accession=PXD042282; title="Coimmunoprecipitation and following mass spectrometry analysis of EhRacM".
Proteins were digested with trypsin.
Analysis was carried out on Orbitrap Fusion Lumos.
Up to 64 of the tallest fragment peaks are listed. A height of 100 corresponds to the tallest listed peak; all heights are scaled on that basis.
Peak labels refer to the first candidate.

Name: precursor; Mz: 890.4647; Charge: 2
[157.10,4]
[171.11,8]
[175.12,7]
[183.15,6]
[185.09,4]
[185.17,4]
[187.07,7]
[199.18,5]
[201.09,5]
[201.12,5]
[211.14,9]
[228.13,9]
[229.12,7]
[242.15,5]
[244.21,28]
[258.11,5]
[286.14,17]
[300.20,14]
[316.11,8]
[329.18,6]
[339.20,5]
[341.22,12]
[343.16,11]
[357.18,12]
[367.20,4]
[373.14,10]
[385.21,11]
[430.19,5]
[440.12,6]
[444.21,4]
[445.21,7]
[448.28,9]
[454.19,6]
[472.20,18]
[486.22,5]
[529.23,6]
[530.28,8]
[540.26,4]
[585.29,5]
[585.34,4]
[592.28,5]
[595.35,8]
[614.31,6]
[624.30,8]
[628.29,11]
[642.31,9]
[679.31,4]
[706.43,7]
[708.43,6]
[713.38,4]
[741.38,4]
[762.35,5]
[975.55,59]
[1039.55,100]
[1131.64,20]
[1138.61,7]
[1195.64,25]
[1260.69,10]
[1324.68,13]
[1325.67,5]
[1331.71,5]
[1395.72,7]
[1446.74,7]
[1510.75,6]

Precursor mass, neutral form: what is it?
With 1.00728 as the proton mass, (m/z − 1.00728) × 2 = 1778.915 Da.

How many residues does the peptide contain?
Length: 17 residues.

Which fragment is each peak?
448.28 y(4); 595.35 y(5) +F; 708.43 y(6) +L; 1039.55 y(9) +PSM[Oxidation]; 1138.61 y(10) +V; 1195.64 y(11) +G; 1324.68 y(12) +E; 1395.72 y(13) +A; 1510.75 y(14) +D; 157.10 b(2) +VG; 385.21 b(4) +ID; 585.29 b(6) +AE; 642.31 b(7) +G; 741.38 b(8) +V; 975.55 y(9)-CH4SO; 1131.64 y(11)-CH4SO; 1260.69 y(12)-CH4SO; 1331.71 y(13)-CH4SO; 1446.74 y(14)-CH4SO; 367.20 b(4)-H2O; 624.30 b(7)-H2O; 614.31 a(7); 713.38 a(8); 258.11 internal AEG; 286.14 internal GID; 316.11 internal DAE; 357.18 internal GIDA; 373.14 internal DAEG; 445.21 internal PSM[Oxidation]L; 592.28 internal PSM[Oxidation]LF; 679.31 internal PSM[Oxidation]LFS

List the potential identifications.
VGIDAEGVPSM[Oxidation]LFSTIK
Chance of being right: 0.99
Other contenders: none close

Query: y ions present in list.
y4, y5, y6, y9, y10, y11, y12, y13 and y14.

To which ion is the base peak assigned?
The annotation at m/z 1039.55 is y(9), which stands for the last 9 residues (PSMLFSTIK), charge 1+.

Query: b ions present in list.
b2, b4, b6, b7 and b8.